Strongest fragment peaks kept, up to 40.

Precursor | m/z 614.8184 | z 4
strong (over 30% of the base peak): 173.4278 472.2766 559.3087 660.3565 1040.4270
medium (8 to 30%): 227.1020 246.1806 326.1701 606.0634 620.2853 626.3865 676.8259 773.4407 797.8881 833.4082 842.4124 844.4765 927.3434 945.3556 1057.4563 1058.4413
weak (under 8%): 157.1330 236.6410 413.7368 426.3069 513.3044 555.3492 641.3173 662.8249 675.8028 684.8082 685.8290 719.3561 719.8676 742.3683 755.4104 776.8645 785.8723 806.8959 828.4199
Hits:
  EGDENREDIKALIEALTSPEVK: probable
Modified residues: none; Theoretical neutral mass: 2455.2442 Da; Error: +0.1 ppm; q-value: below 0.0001; Protein match: NLPA lipoprotein (CLOSTASPAR_03653, C0D313); Observed mass: 2455.244 Da
Ions assigned: 227.1020 -> int(PE); 236.6410 -> y4++; 246.1806 -> y2; 326.1701 -> int(PEV); 413.7368 -> y8-H2O++; 426.3069 -> int(IKAL); 472.2766 -> y4; 559.3087 -> y5; 620.2853 -> b11-H2O++; 660.3565 -> y6; 676.8259 -> b12-H2O++; 685.8290 -> b12++; 742.3683 -> b13++; 773.4407 -> y7; 797.8881 -> b14-H2O++; 806.8959 -> b14++; 833.4082 -> b15-H2O++; 842.4124 -> b15++; 844.4765 -> y8; 927.3434 -> b8-H2O; 945.3556 -> b8; 1040.4270 -> b9-H2O; 1058.4413 -> b9

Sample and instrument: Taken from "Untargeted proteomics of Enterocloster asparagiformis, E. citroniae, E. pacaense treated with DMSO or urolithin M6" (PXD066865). Conditions of this sample: material: cell lysate; treatment: vehicle (DMSO); time: 4 h. For digestion, trypsin was used. MS used: Orbitrap Fusion.